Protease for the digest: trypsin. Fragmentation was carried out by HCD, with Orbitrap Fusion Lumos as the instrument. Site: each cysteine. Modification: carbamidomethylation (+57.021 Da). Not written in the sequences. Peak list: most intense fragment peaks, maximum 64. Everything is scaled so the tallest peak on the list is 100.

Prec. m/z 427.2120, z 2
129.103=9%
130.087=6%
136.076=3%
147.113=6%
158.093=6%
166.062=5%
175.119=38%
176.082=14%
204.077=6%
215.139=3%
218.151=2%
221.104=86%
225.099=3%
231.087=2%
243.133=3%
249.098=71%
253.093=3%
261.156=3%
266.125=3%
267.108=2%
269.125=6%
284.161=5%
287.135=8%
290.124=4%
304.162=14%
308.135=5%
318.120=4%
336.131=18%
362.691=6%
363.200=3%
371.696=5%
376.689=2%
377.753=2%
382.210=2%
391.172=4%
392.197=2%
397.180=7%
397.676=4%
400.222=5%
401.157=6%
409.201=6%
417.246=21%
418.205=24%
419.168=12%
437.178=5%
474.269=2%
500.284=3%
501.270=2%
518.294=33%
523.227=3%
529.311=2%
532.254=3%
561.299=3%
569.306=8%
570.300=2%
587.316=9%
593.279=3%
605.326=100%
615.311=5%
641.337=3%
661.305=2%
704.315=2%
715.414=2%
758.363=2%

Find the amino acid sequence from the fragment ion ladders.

Neutral mass 852.409 Da (precursor m/z 427.2120, 2+).

y series, C-terminal residue first, counted from water plus a proton (19.018):
y1 175.119: +156.101 = R
y2 304.162: +129.043 = E
y3 417.246: +113.084 = L/I
y4 518.294: +101.048 = T
y5 605.326: +87.032 = S
From the last y ion to the intact peptide (MH+): 248.09 = tentatively M(+15.99) + T, order unknown

b series, read from the N-terminus, starting from a proton (1.007):
b2 249.098: +248.091 = tentatively M(+15.99) + T, order unknown
b3 336.131: +87.033 = S
b4 437.178: +101.047 = T
Going from the last b ion to the whole peptide (MH+ minus water): 398.23 = an open gap

Combined: [gap 248.091]STLER. These steps give only the mass of each gap. L stands for leucine or isoleucine, which have the same mass.

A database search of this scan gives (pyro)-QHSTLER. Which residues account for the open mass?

The gap of 248.091 is (pyro)-QH, calculated 248.091.
Whole peptide: calculated 852.409 Da, measured 852.409.

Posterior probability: 99%
Interpreted peaks:
  175.12 y1
  304.16 y2
  417.25 y3
  518.29 y4
  605.33 y5
  371.70 y6++
  249.10 b2
  336.13 b3
  437.18 b4
  158.09 y1-NH3
  287.14 y2-NH3
  400.22 y3-NH3
  500.28 y4-H2O
  501.27 y4-NH3
  587.32 y5-H2O
  362.69 y6-H2O++
  231.09 b2-H2O
  318.12 b3-H2O
  419.17 b4-H2O
  532.25 b5-H2O
  221.10 a2
  308.14 a3
  418.21 p-H2O++
  215.14 internal-TL
  225.10 internal-HS
  243.13 internal-LE